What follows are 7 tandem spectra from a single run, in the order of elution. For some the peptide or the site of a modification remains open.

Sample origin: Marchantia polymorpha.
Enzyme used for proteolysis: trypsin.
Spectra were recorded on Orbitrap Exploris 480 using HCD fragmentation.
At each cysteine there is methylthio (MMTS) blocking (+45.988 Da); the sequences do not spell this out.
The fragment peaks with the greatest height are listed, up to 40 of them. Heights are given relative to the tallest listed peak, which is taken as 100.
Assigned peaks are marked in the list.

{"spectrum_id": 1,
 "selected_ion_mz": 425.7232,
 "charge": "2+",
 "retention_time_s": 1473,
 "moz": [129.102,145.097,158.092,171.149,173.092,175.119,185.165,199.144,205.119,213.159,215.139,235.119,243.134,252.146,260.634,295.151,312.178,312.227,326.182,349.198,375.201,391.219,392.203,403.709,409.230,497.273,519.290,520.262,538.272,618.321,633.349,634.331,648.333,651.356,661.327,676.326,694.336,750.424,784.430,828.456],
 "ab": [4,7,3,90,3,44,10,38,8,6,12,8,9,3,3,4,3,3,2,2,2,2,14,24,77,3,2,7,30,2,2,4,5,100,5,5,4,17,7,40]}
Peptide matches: no confident match
Precursor neutral mass: 849.432 Da
Several fragments fit a peptide of similar m/z: VVIEPHR [z=2] - y1 175.119, b2 199.144, y2 312.178, b3 312.227, y3 409.230, y4 538.272, y5 651.356, y6 750.424

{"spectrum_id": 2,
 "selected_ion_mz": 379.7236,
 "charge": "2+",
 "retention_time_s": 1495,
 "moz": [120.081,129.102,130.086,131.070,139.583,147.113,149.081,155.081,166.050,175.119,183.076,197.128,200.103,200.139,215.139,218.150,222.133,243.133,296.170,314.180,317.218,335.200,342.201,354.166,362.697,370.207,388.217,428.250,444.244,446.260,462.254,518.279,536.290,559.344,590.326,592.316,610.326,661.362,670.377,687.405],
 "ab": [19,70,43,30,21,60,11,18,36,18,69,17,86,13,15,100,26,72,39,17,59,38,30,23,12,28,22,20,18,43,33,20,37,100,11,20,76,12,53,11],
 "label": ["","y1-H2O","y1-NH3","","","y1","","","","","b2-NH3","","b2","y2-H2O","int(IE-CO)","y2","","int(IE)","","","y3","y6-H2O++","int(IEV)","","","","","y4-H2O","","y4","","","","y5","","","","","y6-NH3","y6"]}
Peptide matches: {"AQIEVAK": "confident, 98%"}
Mass error: -1.0 ppm
Precursor neutral mass: 757.433 Da

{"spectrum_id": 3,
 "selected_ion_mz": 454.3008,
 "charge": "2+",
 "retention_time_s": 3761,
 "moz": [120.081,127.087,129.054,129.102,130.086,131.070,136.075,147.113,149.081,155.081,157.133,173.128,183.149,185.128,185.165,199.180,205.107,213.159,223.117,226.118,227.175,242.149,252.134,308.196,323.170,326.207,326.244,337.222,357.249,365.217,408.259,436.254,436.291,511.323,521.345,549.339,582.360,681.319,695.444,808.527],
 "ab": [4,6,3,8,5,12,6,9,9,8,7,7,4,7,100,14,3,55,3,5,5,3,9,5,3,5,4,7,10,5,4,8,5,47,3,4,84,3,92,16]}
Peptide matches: unidentified
Precursor neutral mass: 906.587 Da

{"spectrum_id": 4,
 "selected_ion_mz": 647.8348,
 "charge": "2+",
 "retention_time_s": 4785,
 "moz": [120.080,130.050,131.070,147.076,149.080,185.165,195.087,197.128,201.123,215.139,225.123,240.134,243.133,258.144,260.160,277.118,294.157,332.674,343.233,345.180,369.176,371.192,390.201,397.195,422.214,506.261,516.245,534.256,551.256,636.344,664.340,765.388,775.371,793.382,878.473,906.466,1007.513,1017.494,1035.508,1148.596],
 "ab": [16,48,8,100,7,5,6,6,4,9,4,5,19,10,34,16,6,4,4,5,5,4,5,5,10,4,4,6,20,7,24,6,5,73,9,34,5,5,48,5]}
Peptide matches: no peptide assigned
Precursor neutral mass: 1293.655 Da

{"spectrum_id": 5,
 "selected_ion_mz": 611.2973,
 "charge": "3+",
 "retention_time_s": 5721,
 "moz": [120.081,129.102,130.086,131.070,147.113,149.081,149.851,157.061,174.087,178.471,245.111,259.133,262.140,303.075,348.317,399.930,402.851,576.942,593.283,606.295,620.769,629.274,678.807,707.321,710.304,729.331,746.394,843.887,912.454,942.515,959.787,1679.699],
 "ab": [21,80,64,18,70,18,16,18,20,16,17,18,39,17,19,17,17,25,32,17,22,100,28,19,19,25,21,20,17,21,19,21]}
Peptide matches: unassigned
Precursor neutral mass: 1830.870 Da

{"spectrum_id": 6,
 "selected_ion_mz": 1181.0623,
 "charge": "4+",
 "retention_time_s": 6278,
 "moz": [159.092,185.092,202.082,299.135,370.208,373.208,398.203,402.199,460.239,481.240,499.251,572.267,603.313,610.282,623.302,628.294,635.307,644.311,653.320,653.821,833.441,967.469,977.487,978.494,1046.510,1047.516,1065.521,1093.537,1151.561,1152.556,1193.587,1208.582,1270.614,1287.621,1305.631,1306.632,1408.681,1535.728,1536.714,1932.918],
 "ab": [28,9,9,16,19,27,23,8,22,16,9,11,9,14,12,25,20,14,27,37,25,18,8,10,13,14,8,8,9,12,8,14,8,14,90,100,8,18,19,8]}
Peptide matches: no confident match
Precursor neutral mass: 4720.220 Da

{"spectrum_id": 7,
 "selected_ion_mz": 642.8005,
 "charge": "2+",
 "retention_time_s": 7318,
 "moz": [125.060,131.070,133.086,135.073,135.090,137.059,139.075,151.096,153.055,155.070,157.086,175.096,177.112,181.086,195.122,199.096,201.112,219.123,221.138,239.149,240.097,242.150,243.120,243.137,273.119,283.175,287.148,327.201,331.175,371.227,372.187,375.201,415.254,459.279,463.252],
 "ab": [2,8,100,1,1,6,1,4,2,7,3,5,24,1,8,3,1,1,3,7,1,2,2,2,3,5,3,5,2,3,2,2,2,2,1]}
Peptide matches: no reliable match
Precursor neutral mass: 1283.586 Da